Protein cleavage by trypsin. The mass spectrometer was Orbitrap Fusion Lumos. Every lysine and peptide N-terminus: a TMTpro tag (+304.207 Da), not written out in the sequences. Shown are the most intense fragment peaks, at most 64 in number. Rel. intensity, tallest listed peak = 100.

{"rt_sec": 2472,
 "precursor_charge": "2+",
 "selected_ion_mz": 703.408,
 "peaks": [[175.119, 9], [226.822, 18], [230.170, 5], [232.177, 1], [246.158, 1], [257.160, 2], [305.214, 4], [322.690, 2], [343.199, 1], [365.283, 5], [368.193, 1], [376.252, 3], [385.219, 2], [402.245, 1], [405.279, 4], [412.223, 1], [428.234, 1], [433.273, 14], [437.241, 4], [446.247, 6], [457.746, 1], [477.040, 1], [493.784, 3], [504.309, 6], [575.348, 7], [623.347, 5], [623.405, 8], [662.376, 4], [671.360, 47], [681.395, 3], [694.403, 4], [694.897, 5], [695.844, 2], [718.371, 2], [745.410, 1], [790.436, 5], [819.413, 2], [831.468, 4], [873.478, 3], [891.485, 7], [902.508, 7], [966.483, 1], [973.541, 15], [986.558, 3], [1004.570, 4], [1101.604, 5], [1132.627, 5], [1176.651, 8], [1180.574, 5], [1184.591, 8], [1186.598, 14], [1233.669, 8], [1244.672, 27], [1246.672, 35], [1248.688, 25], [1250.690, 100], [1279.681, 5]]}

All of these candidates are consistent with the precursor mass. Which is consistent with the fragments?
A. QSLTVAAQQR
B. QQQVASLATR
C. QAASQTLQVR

Answer: C
Counting the matched b and y ions gives 3 for A, 3 for B and 13 for C.

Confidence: secure, 99%
Fragment matches: y9 (973.54); b1 (433.27); y1 (175.12); b3 (575.35); b6 (891.49); y8 (902.51); b2 (504.31); p-NH3²⁺ (694.90); b5 (790.44); b8 (1132.63); intact tag (305.21); b4 (662.38); a1 (405.28); y7 (831.47); b7 (1004.57); p-H2O²⁺ (694.40); b7-H2O (986.56); b6-H2O (873.48); y3-NH3 (385.22); y2-NH3 (257.16); y3 (402.25); internal-QTL (343.20)